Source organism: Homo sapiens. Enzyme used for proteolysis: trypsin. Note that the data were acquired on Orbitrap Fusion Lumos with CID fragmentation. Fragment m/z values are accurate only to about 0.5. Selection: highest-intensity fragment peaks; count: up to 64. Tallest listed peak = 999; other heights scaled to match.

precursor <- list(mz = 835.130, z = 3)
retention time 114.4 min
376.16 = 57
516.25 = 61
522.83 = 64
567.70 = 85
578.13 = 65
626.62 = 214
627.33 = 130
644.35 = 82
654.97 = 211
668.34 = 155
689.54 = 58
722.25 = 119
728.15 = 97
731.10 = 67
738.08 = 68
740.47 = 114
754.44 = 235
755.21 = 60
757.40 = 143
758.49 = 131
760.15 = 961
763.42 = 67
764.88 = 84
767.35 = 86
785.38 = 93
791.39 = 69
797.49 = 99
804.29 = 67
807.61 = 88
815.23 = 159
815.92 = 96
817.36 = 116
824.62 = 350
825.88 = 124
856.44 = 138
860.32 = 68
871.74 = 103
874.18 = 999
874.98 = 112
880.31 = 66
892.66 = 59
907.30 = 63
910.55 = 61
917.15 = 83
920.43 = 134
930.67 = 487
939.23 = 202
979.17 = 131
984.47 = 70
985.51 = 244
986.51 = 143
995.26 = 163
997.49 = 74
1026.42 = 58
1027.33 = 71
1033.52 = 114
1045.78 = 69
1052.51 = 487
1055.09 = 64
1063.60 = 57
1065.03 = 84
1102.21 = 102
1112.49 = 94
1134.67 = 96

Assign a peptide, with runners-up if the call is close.
- MGLVDQLVEPLGPGLK(+229.16)PPEER (confidence 99%)

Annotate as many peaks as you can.
y5 627.33
y6 +K(+229.16) 984.47
y10²⁺ 654.97
y12²⁺ +PL 760.15
y13²⁺ +E 824.62
y14²⁺ +V 874.18
y15²⁺ +L 930.67
y17²⁺ +DQ 1052.51
b5 516.25
b6 +Q 644.35
b7 +L 757.40
b8 +V 856.44
b9 +E 985.51
b16²⁺ 939.23
b7-NH3 740.47
b9 M+1 986.51